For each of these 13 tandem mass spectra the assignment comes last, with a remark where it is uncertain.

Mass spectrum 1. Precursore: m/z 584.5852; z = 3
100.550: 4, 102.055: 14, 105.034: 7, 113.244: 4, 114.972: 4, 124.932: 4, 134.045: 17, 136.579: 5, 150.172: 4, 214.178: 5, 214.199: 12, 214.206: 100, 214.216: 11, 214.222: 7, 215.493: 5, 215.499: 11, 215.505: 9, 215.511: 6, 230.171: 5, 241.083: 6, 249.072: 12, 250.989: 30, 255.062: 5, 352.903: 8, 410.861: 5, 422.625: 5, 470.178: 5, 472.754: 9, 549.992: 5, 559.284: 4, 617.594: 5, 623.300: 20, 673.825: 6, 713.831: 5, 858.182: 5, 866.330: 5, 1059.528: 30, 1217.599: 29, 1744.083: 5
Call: K(+229.16)RDAEDDGEEEDD
Confidence in the match: 75%
Also possible: (+229.16)-KRDAEDDGEEEDD, 15%
Too few site-determining ions to place the modification firmly.
Annotation for the first candidate: [(102.06, "imm(E)"), (134.05, "y1"), (230.17, "intact tag"), (249.07, "y2"), (472.75, "b6 2+"), (623.30, "b9 2+"), (1059.53, "b7")]

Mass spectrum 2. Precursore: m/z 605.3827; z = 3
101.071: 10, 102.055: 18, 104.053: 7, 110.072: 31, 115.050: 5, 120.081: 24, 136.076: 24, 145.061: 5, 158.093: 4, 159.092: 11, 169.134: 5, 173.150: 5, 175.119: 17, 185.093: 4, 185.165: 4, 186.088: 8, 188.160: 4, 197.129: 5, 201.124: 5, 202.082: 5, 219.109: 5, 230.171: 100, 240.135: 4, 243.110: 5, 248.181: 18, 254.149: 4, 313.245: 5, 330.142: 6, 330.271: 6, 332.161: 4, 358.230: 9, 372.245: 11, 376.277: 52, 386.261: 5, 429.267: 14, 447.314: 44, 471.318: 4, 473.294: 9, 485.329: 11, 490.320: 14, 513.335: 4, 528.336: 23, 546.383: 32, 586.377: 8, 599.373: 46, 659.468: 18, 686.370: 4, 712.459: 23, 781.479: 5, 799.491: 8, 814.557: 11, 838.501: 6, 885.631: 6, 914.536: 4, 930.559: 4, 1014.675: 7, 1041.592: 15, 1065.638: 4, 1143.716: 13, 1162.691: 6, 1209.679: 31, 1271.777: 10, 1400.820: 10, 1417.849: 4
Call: (+229.16)-QAVAISGGQILVAK(+229.16) with an M+1 precursor
Confidence in the match: 99%
Elemental formula: C76[13C]8H147N19[15N]2O22
Explained intensity: 50%
Bond coverage: 11 of 13
Annotation: [(101.07, "imm(Q)"), (202.08, "int(SGG)"), (230.17, "intact tag"), (243.11, "int(GGQ)"), (330.14, "int(SGGQ)"), (358.23, "b1"), (376.28, "y1"), (429.27, "b2"), (447.31, "y2"), (528.34, "b3"), (546.38, "y3"), (599.37, "b4"), (659.47, "y4"), (712.46, "b5"), (781.48, "b6-H2O"), (799.49, "b6"), (838.50, "b7-H2O"), (1041.59, "b9")]

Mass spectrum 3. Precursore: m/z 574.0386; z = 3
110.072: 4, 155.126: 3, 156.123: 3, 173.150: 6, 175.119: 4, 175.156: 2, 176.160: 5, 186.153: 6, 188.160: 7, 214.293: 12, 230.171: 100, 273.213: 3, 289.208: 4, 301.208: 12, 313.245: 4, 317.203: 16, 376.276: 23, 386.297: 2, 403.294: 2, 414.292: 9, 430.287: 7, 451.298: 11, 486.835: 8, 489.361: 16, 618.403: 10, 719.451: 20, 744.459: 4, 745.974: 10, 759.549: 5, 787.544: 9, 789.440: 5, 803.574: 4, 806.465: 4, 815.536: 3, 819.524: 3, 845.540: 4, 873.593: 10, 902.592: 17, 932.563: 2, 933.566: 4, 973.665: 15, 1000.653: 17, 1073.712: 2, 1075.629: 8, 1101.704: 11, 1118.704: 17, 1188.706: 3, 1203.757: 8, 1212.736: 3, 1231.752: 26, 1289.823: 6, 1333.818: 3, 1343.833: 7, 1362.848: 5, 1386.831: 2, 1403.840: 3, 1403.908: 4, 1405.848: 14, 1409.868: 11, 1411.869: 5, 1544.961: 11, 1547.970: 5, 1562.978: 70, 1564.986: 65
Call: (+229.16)-SIK(+229.16)NVTELK(+229.16) with an M+1 precursor
Confidence in the match: 99%
Elemental formula: C69[13C]12H142N15[15N]3O21
Explained intensity: 39%
Bond coverage: 8 of 8
Annotation: [(230.17, "intact tag"), (289.21, "a1"), (317.20, "b1"), (376.28, "y1"), (430.29, "b2"), (451.30, "b4 2+"), (489.36, "y2"), (618.40, "y3"), (719.45, "y4"), (759.55, "a3"), (787.54, "b3"), (932.56, "y6"), (933.57, "y6 13C"), (1000.65, "b5"), (1073.71, "a6"), (1101.70, "b6"), (1212.74, "b7-H2O"), (1289.82, "y7"), (1343.83, "b8")]

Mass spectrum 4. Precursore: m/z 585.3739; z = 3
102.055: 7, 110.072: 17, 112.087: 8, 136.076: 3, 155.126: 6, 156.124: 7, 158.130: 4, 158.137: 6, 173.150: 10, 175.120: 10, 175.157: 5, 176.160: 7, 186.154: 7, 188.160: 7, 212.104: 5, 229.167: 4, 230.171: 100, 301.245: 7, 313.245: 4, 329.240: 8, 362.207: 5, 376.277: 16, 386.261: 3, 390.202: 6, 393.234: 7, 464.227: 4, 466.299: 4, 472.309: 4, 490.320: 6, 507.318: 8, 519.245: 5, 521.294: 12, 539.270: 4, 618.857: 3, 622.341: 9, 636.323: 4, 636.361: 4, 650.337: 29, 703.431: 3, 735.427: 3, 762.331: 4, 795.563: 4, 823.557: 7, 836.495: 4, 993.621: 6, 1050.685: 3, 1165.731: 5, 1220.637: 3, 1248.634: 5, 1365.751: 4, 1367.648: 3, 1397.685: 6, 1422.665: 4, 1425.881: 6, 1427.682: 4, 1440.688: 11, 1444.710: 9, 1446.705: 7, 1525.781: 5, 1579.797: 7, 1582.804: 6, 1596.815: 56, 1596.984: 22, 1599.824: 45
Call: (+229.16)-VHK(+229.16)INNVNK(+229.16) with an M+1 precursor
Confidence in the match: 85%
Elemental formula: C70[13C]12H140N19[15N]3O19
Explained intensity: 30%
Bond coverage: 6 of 8
Annotation: [(110.07, "imm(H)"), (230.17, "intact tag"), (301.25, "a1"), (329.24, "b1"), (376.28, "y1"), (466.30, "b2"), (472.31, "y2-H2O"), (490.32, "y2"), (703.43, "y4"), (795.56, "a3"), (823.56, "b3"), (1050.69, "b5")]

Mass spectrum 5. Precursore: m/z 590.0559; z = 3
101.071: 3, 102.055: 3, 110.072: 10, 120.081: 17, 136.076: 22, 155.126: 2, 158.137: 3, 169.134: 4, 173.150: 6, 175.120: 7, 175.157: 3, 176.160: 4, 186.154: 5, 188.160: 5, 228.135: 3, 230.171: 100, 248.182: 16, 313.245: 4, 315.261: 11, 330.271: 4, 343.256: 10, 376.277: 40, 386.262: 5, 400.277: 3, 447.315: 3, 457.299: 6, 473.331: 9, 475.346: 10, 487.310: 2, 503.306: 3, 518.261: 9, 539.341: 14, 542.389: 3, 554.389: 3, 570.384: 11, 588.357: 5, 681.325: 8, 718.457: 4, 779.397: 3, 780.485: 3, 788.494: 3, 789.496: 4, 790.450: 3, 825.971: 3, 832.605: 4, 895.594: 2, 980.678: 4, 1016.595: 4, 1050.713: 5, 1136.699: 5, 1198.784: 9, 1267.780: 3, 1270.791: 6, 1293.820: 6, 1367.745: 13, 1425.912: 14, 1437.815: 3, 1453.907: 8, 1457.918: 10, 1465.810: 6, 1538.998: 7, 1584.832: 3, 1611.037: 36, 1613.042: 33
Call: (+229.16)-IGGIFAFK(+229.16)VK(+229.16) with an M+1 precursor
Confidence in the match: 99%
Elemental formula: C78[13C]12H146N15[15N]3O17
Explained intensity: 40%
Bond coverage: 9 of 9
Annotation: [(120.08, "imm(F)"), (228.14, "int(GGI)"), (230.17, "intact tag"), (315.26, "a1"), (343.26, "b1"), (376.28, "y1"), (400.28, "b2"), (457.30, "b3"), (475.35, "y2"), (542.39, "a4"), (570.38, "b4"), (788.49, "b6"), (789.50, "b6 13C"), (832.61, "y3"), (1050.71, "y5")]

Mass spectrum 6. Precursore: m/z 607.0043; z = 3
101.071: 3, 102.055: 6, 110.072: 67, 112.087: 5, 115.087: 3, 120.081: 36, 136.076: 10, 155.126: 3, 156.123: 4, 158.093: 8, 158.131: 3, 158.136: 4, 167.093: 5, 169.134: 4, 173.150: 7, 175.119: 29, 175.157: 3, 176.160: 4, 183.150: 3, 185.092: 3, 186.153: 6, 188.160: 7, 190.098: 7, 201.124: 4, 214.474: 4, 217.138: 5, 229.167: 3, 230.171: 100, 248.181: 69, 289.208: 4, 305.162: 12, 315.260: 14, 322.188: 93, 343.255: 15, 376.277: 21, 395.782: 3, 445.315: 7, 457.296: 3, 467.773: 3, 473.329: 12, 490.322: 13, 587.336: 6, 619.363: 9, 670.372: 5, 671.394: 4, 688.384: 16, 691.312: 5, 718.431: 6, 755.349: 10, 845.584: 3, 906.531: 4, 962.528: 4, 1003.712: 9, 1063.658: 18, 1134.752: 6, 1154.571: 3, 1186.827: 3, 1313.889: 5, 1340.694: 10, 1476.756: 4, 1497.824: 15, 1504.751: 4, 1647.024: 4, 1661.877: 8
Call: (+229.16)-IFTK(+229.16)DFNGDFR with an M+1 precursor
Confidence in the match: 99%
Elemental formula: C79[13C]8H130N18[15N]2O22
Explained intensity: 45%
Bond coverage: 5 of 10
Annotation: [(112.09, "imm(R-NH3)"), (120.08, "imm(F)"), (158.09, "y1-NH3"), (175.12, "y1"), (230.17, "intact tag"), (305.16, "y2-NH3"), (315.26, "a1"), (322.19, "y2"), (343.26, "b1"), (490.32, "b2"), (755.35, "y6"), (1063.66, "b5")]

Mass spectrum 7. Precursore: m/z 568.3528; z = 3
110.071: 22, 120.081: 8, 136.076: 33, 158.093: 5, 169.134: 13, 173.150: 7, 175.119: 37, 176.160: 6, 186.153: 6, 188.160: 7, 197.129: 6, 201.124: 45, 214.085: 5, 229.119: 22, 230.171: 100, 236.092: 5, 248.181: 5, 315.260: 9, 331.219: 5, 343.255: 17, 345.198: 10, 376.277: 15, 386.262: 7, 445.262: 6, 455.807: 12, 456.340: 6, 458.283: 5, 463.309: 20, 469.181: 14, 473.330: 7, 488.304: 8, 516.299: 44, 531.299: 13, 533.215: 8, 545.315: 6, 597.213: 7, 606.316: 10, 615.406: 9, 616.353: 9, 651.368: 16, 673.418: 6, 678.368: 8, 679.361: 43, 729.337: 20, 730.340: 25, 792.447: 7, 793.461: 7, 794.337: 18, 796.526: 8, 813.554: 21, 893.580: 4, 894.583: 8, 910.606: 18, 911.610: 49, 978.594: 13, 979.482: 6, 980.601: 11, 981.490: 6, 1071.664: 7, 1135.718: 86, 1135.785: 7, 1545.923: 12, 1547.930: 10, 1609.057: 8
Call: (+229.16)-TGGAYIPPAK(+229.16)LR with an M+1 precursor
Confidence in the match: 99%
Elemental formula: C73[13C]8H134N18[15N]2O19
Explained intensity: 42%
Bond coverage: 7 of 11
Annotation: [(136.08, "imm(Y)"), (158.09, "y1-NH3"), (175.12, "y1"), (230.17, "intact tag"), (331.22, "b1"), (445.26, "b3"), (455.81, "y6 2+"), (488.30, "a4"), (516.30, "b4"), (651.37, "a5"), (679.36, "b5"), (792.45, "b6"), (796.53, "y5-NH3"), (813.55, "y5"), (893.58, "y6-NH3"), (894.58, "y6-NH3 13C"), (910.61, "y6"), (911.61, "y6 13C")]

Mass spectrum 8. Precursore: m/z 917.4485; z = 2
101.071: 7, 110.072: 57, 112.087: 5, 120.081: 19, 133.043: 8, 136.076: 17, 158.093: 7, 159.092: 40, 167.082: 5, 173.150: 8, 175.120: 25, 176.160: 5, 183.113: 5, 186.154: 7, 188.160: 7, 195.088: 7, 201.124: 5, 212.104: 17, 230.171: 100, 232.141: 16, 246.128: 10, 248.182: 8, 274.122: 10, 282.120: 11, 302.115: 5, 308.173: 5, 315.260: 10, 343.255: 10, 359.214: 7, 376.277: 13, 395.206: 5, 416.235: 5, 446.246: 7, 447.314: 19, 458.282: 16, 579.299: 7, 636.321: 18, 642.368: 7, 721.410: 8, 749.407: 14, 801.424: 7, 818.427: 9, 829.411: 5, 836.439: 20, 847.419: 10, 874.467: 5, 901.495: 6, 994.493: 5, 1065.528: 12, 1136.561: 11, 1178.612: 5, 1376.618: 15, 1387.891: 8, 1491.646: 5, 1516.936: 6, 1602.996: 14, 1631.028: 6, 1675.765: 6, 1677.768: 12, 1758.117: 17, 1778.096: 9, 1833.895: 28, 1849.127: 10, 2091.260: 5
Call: (+229.16)-LDGC(+57.02)TAFALMYEGR with an M+1 precursor
Confidence in the match: 99%
Elemental formula: C77[13C]4H126N19[15N]O24S2
Explained intensity: 34%
Bond coverage: 8 of 13
Annotation: [(112.09, "imm(R-NH3)"), (120.08, "imm(F)"), (133.04, "imm(C(cam))"), (136.08, "imm(Y)"), (158.09, "y1-NH3"), (175.12, "y1"), (230.17, "intact tag"), (232.14, "y2"), (315.26, "a1"), (343.26, "b1"), (458.28, "b2"), (829.41, "b6-H2O"), (847.42, "b6"), (994.49, "b7"), (1065.53, "b8"), (1178.61, "b9")]

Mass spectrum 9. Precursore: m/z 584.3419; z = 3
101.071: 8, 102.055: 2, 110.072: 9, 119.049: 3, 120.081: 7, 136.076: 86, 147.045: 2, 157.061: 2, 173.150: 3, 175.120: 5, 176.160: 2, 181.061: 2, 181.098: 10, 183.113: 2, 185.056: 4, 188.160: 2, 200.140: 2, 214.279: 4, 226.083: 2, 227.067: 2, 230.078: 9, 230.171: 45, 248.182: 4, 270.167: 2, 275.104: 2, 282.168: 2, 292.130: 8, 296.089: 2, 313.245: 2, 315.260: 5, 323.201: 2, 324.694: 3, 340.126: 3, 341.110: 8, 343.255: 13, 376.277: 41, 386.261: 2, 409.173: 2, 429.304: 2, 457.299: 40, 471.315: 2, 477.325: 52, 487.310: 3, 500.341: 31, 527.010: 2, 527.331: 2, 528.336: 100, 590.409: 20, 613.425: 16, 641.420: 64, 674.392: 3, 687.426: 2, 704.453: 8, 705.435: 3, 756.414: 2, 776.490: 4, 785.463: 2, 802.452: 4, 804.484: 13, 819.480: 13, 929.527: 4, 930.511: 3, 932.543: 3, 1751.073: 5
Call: (+229.16)-LNAIYQN(+0.98)NLTK(+229.16)
Confidence in the match: 75%
Also possible: (+229.16)-LNAIYQNN(+0.98)LTK(+229.16), 25%
Too few site-determining ions to place the modification firmly.
Annotation for the first candidate: [(101.07, "imm(Q)"), (136.08, "imm(Y)"), (230.08, "int(N(+0.98)N)"), (230.17, "intact tag"), (292.13, "int(YQ)"), (315.26, "a1"), (343.26, "b1"), (376.28, "y1"), (429.30, "a2"), (457.30, "b2"), (477.33, "y2"), (500.34, "a3"), (528.34, "b3"), (590.41, "y3"), (613.43, "a4"), (641.42, "b4"), (687.43, "y4-NH3"), (704.45, "y4"), (776.49, "a5"), (802.45, "y5-NH3"), (804.48, "b5"), (819.48, "y5"), (929.53, "y6-H2O"), (930.51, "y6-NH3"), (932.54, "b6")]

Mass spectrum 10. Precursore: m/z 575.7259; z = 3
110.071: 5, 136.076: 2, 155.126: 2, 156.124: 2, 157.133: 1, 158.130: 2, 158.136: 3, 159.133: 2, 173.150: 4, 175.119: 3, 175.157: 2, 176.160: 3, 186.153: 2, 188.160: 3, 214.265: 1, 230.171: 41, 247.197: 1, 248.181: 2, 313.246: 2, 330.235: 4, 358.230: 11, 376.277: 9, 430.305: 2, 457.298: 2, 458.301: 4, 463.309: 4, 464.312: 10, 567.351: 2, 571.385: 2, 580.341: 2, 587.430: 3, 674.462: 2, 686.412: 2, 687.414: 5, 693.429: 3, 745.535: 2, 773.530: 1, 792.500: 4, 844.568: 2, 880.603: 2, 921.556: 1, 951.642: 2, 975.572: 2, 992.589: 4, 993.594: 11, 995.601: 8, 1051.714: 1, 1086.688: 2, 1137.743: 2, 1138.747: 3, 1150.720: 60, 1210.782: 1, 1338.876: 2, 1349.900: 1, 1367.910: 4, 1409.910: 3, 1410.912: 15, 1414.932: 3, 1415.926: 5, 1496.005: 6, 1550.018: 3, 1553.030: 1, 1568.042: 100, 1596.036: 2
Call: (+229.16)-K(+229.16)SVAFK(+229.16)K(+229.16) with an M+1 precursor
Confidence in the match: 70%
Annotation: [(230.17, "intact tag"), (376.28, "y1"), (587.43, "b1"), (674.46, "b2"), (745.54, "a3"), (773.53, "b3"), (844.57, "b4"), (880.60, "y3"), (951.64, "y4"), (1137.74, "y6"), (1138.75, "y6 13C")]

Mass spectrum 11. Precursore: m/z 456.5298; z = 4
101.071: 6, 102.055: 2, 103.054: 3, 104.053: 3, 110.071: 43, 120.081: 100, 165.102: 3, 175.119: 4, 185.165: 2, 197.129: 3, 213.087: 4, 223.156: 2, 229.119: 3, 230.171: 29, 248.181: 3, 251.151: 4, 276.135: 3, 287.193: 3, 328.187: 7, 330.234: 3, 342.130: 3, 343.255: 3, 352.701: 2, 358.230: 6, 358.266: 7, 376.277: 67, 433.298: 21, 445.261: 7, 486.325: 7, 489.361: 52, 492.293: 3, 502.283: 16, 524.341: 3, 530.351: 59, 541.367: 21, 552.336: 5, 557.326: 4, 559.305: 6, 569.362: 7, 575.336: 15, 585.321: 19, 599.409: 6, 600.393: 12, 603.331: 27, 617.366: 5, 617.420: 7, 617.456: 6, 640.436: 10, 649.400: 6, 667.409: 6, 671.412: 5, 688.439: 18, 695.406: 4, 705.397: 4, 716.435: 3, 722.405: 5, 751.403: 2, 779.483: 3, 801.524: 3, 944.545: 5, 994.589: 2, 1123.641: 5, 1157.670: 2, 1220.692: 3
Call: K(+229.16)QMVIDVLHPGK(+229.16)
Confidence in the match: 50%
Also possible: (+229.16)-KQMVIDVLHPGK(+229.16), 50%
Too few site-determining ions to place the modification firmly.
Annotation for the first candidate: [(101.07, "imm(Q)"), (104.05, "imm(M)"), (110.07, "imm(H)"), (230.17, "intact tag"), (328.19, "int(VID)"), (358.27, "y1-H2O"), (376.28, "y1"), (433.30, "y2"), (486.33, "b2"), (530.35, "y3"), (617.37, "b3"), (649.40, "y4-H2O"), (667.41, "y4"), (688.44, "a4"), (716.44, "b4"), (944.55, "b6"), (994.59, "y7")]

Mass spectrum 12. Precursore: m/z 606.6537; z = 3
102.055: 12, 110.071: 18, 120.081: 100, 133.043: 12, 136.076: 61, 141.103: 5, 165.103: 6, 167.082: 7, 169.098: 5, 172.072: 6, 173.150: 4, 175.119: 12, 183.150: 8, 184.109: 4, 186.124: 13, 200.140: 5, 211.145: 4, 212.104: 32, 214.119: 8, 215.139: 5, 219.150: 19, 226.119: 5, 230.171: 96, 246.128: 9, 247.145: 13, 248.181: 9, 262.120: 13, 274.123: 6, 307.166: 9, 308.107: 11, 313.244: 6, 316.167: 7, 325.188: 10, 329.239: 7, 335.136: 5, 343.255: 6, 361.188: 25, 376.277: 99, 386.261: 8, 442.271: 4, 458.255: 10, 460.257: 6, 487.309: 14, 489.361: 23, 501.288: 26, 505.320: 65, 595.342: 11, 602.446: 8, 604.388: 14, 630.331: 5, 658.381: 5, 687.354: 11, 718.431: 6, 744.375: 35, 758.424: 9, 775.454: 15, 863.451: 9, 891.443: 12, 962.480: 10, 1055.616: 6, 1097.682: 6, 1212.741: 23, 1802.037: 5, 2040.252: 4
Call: VFNVFC(+57.02)LYGNVEK(+229.16)
Confidence in the match: 99%
Elemental formula: C82[13C]4H129N18[15N]O22S
Explained intensity: 62%
Bond coverage: 8 of 12
Annotation: [(102.06, "imm(E)"), (120.08, "imm(F)"), (133.04, "imm(C(cam))"), (136.08, "imm(Y)"), (172.07, "int(GN)"), (186.12, "int(NV-CO)"), (214.12, "int(NV)"), (219.15, "a2"), (230.17, "intact tag"), (246.13, "int(C(+57.02)L-CO)"), (247.15, "b2"), (262.12, "int(FN)"), (274.12, "int(C(+57.02)L)"), (308.11, "int(FC(+57.02))"), (335.14, "int(YGN)"), (361.19, "b3"), (376.28, "y1"), (460.26, "b4"), (487.31, "y2-H2O"), (505.32, "y2"), (604.39, "y3"), (718.43, "y4"), (758.42, "y5-NH3"), (775.45, "y5")]

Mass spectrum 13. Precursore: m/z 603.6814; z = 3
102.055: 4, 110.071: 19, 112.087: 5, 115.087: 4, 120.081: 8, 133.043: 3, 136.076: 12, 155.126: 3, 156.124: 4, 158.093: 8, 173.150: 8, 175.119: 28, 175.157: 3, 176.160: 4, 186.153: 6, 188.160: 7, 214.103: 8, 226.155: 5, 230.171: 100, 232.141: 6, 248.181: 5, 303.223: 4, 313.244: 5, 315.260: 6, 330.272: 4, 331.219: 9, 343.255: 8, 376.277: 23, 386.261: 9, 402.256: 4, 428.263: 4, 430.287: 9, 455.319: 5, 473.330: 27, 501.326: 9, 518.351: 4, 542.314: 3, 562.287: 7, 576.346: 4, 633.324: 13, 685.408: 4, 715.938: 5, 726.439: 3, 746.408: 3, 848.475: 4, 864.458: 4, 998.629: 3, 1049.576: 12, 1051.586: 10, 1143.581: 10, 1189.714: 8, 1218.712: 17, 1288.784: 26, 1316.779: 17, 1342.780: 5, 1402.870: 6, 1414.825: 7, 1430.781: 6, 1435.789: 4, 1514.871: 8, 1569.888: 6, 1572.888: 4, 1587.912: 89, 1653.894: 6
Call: (+229.16)-TAC(+57.02)AINK(+229.16)VLM(+15.99)GR with an M+1 precursor
Confidence in the match: 90%
Elemental formula: C71[13C]8H140N20[15N]2O21S2
Explained intensity: 36%
Bond coverage: 8 of 11
Annotation: [(112.09, "imm(R-NH3)"), (133.04, "imm(C(cam))"), (158.09, "y1-NH3"), (175.12, "y1"), (230.17, "intact tag"), (232.14, "y2"), (303.22, "a1"), (331.22, "b1"), (402.26, "b2"), (428.26, "y4-CH4SO"), (562.29, "b3"), (633.32, "b4"), (746.41, "b5"), (998.63, "y7-CH4SO"), (1288.78, "a8"), (1316.78, "b8"), (1342.78, "y10-CH4SO")]

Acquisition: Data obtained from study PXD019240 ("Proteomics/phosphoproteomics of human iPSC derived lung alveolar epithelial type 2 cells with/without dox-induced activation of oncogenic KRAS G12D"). The origin of the sample is Homo sapiens. Proteins were subjected to digestion with trypsin. Measurements were performed with Q Exactive HF-X as the instrument. Fragment peaks have been charge-reduced to 1+ wherever their charge could be determined.